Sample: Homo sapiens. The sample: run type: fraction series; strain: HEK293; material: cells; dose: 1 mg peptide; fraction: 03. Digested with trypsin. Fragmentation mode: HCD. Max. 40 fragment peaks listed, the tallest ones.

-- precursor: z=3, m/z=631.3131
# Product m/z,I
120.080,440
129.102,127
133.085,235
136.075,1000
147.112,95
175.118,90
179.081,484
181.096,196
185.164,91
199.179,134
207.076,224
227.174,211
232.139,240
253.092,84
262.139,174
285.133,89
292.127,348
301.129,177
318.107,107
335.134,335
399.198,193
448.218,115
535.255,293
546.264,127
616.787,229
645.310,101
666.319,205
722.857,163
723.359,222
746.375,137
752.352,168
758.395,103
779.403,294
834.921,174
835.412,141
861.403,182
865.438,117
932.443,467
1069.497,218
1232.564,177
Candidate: (+43.01)-YQLLVYHADSLFHDK
Conf.: almost certain, 99%
Next best: none found
Formula: C88H126N22O25
Precursor neutral mass: 1890.917 Da
Residues whose order the peaks leave open: S10-L11
What each peak is: 120.08 is immonium F | 129.10 is y1-H2O | 136.08 is immonium Y | 147.11 is y1 | 179.08 is a1 | 199.18 is internal-LL-CO | 207.08 is b1 | 227.17 is internal-LL | 253.09 is internal-HD | 262.14 is y2 | 285.13 is internal-FH | 301.13 is internal-YH | 318.11 is b2-NH3 | 335.13 is b2 | 399.20 is y3 | 448.22 is b3 | 535.26 is y9++ | 546.26 is y4 | 616.79 is y10++ | 666.32 is y11++ | 722.86 is y12++ | 723.36 is y12++ M+1 | 746.38 is y6 | 779.40 is y13++ | 834.92 is y14-NH3++ | 861.40 is y7 | 932.44 is y8 | 1069.50 is y9 | 1232.56 is y10